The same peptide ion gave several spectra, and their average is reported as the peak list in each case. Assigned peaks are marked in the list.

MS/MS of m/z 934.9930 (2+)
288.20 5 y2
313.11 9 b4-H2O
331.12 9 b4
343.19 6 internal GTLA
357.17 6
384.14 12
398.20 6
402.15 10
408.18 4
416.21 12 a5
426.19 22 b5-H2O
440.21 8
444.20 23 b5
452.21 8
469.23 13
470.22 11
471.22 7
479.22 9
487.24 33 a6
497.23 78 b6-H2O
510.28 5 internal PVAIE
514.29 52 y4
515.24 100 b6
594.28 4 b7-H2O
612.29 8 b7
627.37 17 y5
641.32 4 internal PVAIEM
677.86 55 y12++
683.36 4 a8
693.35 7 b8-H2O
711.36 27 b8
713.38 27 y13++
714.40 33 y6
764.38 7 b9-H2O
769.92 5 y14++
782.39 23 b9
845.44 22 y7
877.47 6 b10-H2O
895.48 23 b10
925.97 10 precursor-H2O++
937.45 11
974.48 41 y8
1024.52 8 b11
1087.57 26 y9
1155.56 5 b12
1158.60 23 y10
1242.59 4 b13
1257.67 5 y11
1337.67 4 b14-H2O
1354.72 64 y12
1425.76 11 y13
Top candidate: GDGTLAPVAIEMSLPELR
Reliability: 0.99
Calculated mass: 1867.9713 Da

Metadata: The sample originates from Zea mays. Fragmentation technique: CID.